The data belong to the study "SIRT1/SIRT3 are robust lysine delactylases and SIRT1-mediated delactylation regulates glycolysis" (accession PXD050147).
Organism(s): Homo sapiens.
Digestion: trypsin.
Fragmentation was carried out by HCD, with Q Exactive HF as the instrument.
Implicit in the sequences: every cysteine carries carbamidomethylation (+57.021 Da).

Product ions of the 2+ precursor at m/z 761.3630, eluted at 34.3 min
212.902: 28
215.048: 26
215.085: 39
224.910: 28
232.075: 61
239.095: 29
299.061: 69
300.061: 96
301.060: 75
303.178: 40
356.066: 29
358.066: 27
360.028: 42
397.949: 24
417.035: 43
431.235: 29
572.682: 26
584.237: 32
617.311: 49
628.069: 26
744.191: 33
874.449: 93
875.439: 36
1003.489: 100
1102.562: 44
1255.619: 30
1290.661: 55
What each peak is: 303.178 -> y2; 431.235 -> y3; 617.311 -> y4; 874.449 -> y6; 1003.489 -> y7; 1102.562 -> y8; 1290.661 -> y10; 232.075 -> b2
Rank 1: ACSTVEGK[+72.0211]WQQR (90%)
PTMs: lactylation on K8; Molecular formula: C63H100N20O22S; Matched intensity: 39%; Bond coverage: 7 of 11; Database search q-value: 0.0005; From protein: BRCA1-A complex subunit RAP80 (UIMC1, Q96RL1); Location: 600-611; Organism: Homo sapiens; Measured neutral mass: 1520.711 Da